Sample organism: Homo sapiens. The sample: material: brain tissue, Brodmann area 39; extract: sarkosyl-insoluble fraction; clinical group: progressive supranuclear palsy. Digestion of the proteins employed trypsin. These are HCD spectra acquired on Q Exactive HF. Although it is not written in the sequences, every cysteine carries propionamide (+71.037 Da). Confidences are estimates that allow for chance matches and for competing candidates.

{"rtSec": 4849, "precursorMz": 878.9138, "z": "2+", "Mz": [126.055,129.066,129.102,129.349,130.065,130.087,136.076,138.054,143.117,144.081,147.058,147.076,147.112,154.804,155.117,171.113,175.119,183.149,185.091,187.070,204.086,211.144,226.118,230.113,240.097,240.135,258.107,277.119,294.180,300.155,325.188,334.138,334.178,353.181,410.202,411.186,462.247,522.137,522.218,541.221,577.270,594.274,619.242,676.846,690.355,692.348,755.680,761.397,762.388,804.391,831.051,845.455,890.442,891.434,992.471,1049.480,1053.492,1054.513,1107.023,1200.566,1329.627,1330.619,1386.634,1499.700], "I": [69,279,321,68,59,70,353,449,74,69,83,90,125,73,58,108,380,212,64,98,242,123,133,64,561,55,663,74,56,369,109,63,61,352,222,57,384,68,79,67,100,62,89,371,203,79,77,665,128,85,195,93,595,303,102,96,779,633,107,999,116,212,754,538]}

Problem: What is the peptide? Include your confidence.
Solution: EQLGEFYEALDCLR
ID confidence: almost certain, 99%

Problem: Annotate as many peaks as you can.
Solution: [(175.12, "y1"), (462.25, "y3"), (577.27, "y4"), (690.36, "y5"), (761.40, "y6"), (890.44, "y7"), (1053.49, "y8"), (1200.57, "y9"), (1329.63, "y10"), (1386.63, "y11"), (1499.70, "y12"), (258.11, "b2"), (240.10, "b2-H2O"), (353.18, "b3-H2O"), (410.20, "b4-H2O"), (411.19, "b4-NH3"), (230.11, "a2"), (143.12, "int(LG-CO)"), (171.11, "int(LG)"), (187.07, "int(GE)"), (277.12, "int(EF)"), (300.16, "int(LGE)"), (334.14, "int(GEF)"), (136.08, "immonium Y")]